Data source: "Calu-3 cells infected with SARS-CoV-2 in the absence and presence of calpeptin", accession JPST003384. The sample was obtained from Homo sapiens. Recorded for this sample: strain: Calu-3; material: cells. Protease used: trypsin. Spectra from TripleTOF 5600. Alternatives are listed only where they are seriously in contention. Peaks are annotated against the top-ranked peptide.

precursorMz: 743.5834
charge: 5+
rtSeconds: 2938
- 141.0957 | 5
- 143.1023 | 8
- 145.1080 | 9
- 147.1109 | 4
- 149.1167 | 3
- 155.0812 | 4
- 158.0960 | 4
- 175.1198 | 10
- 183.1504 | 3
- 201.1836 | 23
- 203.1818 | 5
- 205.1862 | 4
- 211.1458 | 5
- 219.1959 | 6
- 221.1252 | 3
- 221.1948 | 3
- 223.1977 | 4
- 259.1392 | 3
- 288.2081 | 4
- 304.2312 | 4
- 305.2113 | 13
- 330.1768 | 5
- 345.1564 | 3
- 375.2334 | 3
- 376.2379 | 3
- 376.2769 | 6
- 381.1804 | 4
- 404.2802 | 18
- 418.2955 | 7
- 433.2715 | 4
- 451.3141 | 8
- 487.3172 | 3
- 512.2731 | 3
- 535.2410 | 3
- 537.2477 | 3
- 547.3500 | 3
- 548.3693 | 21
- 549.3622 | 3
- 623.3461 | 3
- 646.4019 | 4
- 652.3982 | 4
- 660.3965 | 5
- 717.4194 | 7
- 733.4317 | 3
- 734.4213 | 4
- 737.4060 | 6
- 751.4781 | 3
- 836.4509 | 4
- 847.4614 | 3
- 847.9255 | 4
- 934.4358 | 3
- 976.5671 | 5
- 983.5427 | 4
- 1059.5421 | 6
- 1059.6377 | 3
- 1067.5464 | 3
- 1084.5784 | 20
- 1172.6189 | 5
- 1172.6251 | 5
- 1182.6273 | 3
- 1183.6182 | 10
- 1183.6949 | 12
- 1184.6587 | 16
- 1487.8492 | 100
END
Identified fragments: {"y1 +K[iTRAQ8plex]": 451.3141, "b1 +[iTRAQ8plex]-L": 418.2955, "b3 +LD": 646.4019, "b4 +S": 733.4317, "tag ion": 305.2113}
Proposed peptide: [iTRAQ8plex]-LLDSLEPPGEPGPSTNIPENDTVDGREEK[iTRAQ8plex] (prob. 0.60); something else (prob. 0.40)
Neutral mass: 3712.881 Da